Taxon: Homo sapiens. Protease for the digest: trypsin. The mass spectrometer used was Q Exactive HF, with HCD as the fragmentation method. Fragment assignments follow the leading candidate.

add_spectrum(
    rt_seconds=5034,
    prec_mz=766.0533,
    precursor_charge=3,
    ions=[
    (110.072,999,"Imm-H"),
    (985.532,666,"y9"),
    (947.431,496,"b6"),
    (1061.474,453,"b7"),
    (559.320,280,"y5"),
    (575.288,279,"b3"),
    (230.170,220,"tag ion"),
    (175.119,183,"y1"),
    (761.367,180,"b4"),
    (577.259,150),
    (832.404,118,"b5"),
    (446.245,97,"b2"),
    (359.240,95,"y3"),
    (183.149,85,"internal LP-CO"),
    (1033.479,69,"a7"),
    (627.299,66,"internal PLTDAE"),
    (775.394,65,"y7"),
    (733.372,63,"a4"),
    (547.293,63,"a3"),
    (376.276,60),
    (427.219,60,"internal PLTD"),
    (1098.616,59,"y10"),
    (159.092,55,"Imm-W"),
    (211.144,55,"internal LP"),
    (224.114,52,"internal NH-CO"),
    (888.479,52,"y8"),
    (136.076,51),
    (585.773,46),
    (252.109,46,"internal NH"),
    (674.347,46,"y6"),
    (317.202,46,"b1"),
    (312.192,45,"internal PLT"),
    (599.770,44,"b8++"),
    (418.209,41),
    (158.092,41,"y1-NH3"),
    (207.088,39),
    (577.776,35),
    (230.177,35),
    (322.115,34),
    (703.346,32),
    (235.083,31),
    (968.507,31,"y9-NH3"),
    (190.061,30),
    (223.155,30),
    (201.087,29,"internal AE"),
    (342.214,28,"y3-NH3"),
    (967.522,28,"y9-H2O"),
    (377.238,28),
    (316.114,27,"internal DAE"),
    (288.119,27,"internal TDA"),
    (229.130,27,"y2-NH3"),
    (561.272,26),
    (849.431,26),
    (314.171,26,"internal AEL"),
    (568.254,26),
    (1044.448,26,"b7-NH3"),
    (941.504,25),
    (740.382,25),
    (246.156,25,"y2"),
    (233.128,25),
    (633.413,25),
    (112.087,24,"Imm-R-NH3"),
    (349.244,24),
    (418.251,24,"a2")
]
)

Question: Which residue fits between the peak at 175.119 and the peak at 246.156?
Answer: They sit 71.037 apart, and that matches alanine (A) (residue mass 71.037).

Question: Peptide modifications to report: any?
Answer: Yes, list a TMT 6/10/11-plex tag on the N-terminus.

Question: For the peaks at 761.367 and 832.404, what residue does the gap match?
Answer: Difference 71.037, in line with alanine (A) (residue mass 71.037).

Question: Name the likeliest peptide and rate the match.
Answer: (+229.16)-SEEWADNHLPLTDAELAR, confident

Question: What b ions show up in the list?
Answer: b1, b2, b3, b4, b5, b6, b7 and b8.

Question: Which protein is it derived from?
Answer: Perilipin-3 (PLIN3, O60664), residues 196 to 213.

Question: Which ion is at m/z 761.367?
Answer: m/z 761.367 represents b4, namely the first 4 residues (SEEW), charge 1+.